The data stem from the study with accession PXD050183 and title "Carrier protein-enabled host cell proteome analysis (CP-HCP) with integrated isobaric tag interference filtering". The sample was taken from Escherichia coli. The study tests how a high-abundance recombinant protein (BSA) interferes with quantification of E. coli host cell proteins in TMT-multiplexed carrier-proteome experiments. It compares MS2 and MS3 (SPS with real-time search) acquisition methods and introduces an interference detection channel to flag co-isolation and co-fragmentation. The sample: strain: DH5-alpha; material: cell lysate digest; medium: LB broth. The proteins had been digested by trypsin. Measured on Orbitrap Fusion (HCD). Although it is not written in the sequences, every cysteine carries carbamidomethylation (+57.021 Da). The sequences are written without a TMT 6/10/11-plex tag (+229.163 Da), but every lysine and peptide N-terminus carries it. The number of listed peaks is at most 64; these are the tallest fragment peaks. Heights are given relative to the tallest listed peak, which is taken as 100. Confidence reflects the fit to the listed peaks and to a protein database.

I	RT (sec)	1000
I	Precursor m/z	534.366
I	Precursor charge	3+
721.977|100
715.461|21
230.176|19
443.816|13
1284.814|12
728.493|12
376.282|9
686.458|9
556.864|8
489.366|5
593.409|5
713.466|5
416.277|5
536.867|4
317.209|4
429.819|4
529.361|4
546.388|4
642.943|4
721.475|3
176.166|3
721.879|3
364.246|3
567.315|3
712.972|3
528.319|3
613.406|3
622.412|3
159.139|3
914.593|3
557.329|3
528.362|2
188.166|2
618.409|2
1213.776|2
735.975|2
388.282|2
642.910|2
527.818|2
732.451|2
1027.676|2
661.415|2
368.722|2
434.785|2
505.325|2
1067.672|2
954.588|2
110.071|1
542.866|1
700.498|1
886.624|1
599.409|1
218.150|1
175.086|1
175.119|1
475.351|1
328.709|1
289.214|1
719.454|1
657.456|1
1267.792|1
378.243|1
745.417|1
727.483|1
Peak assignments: y1+ +K = 376.282, y2+ +I = 489.366, y3+ +E = 618.409, y4+ +P = 715.461, y5++ +K = 536.867, y6++ +L = 593.409, y7++ +V = 642.943, b1+ +S = 317.209, b2+ +V = 416.277, b3+ +L = 529.361, b4+ +K = 886.624, b4++ = 443.816, b6++ +PE = 556.864, b7++ +I = 613.406, a1+ = 289.214, a2+ = 388.282, prec-H2O+++ = 528.362
Rank 1: SVLKPEIK
Match probability: 0.99
Could also be: none close
Molecular formula: C66[13C]12H136N13[15N]3O18
Calculated mass: 1600.0532 Da
Share of listed intensity explained: 28%
Bonds covered: 7 of 7
Protein: Aerobic glycerol-3-phosphate dehydrogenase (glpD, P13035)
Location: 129-136
Order not shown by the fragments: none